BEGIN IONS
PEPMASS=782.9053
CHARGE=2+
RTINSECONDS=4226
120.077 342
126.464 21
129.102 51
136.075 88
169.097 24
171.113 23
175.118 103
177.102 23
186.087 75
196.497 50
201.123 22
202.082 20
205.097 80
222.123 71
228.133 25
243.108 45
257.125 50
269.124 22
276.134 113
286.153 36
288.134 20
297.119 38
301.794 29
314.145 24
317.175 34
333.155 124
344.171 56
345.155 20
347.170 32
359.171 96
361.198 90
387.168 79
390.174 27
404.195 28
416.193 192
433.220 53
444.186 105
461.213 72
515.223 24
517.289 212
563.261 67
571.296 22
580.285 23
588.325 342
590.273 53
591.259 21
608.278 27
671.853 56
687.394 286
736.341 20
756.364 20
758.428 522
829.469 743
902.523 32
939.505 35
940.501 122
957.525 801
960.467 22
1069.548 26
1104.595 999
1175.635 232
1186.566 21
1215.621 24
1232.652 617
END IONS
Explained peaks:
- y1 +R, 175.118
- y2 +W, 361.198
- y4 +GV, 517.289
- y5 +A, 588.325
- y6 +V, 687.394
- y7 +A, 758.428
- y8 +A, 829.469
- y9 +Q, 957.525
- y10 +F, 1104.595
- y11 +A, 1175.635
- y12 +G, 1232.652
- b2 +FG, 205.097
- b3 +Q, 333.155
- b4 +G, 390.174
- b5 +A, 461.213
- b6 +F, 608.278
- b7 +Q, 736.341
- y2-17, 344.171
- y5-17, 571.296
- y9-17, 940.501
- y12-17, 1215.621
- b5-17, 444.186
- b6-18, 590.273
- b6-17, 591.259
- b10-17, 960.467
- a2, 177.102
- a5, 433.220
- a6, 580.285
- AV internal, 171.113
- GQ internal, 186.087
- VAG internal, 228.133
- GQG internal, 243.108
- QGA internal, 257.125
- FQ internal, 276.134
- VW internal, 286.153
- GQGA internal, 314.145
- AFQ internal, 347.170
- QGAF internal, 404.195
Possible identities: {"FGQGAFQAAVAGVWR": "99%"}
Mass error: +0.9 ppm
Explained intensity: 81%
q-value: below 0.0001
Source protein: HAD-superfamily subfamily IIA hydrolase (SMACR_02898, A0A8S8ZH36)
Organism: Sordaria macrospora
Measured neutral mass: 1563.796 Da
Order not shown by the fragments: F1-G2, G12-V13

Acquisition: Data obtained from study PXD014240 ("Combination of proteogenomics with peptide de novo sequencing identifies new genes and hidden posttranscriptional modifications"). The sample derives from Sordaria macrospora. Sample details: strain: R19027 (wild type); genotype: wild type; genome: PRJNA391581; material: mycelium; time: 7 days; medium: BMM liquid medium; method: trypsin digestion, pH 8. Protein digestion was performed with trypsin.